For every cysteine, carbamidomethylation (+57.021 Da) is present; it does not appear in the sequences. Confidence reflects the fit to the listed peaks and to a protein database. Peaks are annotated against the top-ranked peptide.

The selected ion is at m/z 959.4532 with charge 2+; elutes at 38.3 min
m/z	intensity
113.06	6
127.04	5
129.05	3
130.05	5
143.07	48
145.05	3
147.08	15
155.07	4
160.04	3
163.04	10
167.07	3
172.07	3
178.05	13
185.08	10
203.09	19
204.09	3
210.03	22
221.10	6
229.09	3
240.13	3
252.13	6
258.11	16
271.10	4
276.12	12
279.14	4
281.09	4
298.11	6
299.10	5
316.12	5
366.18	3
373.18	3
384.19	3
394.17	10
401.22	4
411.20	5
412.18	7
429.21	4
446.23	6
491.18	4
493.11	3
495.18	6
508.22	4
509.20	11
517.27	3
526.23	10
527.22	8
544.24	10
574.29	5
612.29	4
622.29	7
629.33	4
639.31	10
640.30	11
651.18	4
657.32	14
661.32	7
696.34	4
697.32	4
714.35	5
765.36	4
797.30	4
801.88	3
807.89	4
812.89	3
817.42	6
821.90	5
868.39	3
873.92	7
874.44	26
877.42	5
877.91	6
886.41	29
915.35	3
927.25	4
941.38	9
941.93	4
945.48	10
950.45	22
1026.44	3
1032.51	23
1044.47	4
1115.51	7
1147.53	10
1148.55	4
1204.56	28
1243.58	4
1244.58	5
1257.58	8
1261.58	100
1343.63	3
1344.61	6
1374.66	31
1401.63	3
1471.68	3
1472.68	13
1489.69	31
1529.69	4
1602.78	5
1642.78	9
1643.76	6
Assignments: 147.08 = y1 | 276.12 = y2 | 446.23 = y4 | 517.27 = y5 | 574.29 = y6 | 661.32 = y7 | 817.42 = y8 | 874.44 = y9 | 945.48 = y10 | 1032.51 = y11 | 1147.53 = y12 | 1204.56 = y13 | 1261.58 = y14 | 1374.66 = y15 | 1489.69 = y16 | 1602.78 = y17 | 873.92 = y19 2+ | 172.07 = b2 | 229.09 = b3 | 429.21 = b5 | 544.24 = b6 | 657.32 = b7 | 714.35 = b8 | 1044.47 = b12 | 1257.58 = b14 | 1344.61 = b15 | 1401.63 = b16 | 1472.68 = b17 | 1529.69 = b18 | 1642.78 = b19 | 821.90 = b19 2+ | 886.41 = b20 2+ | 130.05 = y1-NH3 | 258.11 = y2-H2O | 1243.58 = y14-H2O | 622.29 = y14-H2O 2+ | 1471.68 = y16-H2O | 298.11 = b4-H2O | 299.10 = b4-NH3 | 411.20 = b5-H2O | 412.18 = b5-NH3 | 526.23 = b6-H2O | 527.22 = b6-NH3 | 639.31 = b7-H2O | 640.30 = b7-NH3 | 696.34 = b8-H2O | 697.32 = b8-NH3 | 868.39 = b10-H2O | 1026.44 = b12-H2O | 812.89 = b19-H2O 2+ | 877.42 = b20-H2O 2+ | 877.91 = b20-NH3 2+ | 401.22 = a5 | 950.45 = precursor-H2O 2+ | 373.18 = int GSLD | 1244.58 = y14-H2O 13C
Peptide: GNGSLDLGGDSAGRSGAGLEQ (firm, 99%)
Formula: C75H124N26O33
Calculated mass: 1916.8824 Da
Precursor mass error: +4.9 ppm
Explained intensity: 67%
Cleavages seen: 19 of 20
Species: Homo sapiens
Observed mass: 1916.892 Da
Order not shown by the fragments: G1-N2

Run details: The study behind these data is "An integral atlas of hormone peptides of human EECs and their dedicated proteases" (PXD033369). The material is from Homo sapiens. Recorded for this sample: genotype: CPE knockout. The peptides were measured without protease digestion. The instrument used was Orbitrap Exploris 480.